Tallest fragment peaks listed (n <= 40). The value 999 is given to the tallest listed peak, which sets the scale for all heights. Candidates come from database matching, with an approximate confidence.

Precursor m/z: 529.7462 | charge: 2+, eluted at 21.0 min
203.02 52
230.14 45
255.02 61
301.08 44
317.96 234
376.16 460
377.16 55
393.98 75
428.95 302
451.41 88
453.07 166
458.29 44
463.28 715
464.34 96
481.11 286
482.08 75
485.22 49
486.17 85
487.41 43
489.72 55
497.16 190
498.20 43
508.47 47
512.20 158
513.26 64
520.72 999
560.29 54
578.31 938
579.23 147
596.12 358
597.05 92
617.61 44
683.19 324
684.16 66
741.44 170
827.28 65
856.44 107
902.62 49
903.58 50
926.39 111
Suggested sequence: SDDYDSK[+229.1629], probability 99%
Precursor mass error: +1.1 ppm
Matched intensity: 80%
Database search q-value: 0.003
Precursor neutral mass: 1057.478 Da
Matched peaks: y1 376.16, y2 463.28, y3 578.31, y4 741.44, y5 856.44, y5^2 428.95, y6^2 486.17, b2 203.02, b3 317.96, b4 481.11, b5 596.12, b6 683.19, y3-H2O 560.29, b3-NH3 301.08, precursor-H2O^2 520.72, y1 isotope 377.16, y2 isotope 464.34, b4 isotope 482.08, y3 isotope 579.23, b5 isotope 597.05, b6 isotope 684.16

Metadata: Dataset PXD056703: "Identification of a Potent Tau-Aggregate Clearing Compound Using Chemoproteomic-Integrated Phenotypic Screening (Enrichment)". The sample was sourced from Homo sapiens. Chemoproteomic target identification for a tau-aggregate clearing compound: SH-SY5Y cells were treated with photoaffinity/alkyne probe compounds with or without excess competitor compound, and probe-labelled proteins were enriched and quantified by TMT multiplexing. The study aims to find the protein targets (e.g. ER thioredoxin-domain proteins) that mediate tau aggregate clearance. Sample conditions: strain: SH-SY5Y; material: cell lysate; extract: streptavidin enrichment of probe-labelled proteins. Protease used: trypsin. Instrument: Orbitrap Fusion Lumos; fragmentation: CID. Fragment masses are of low resolution, good to about 0.5 m/z.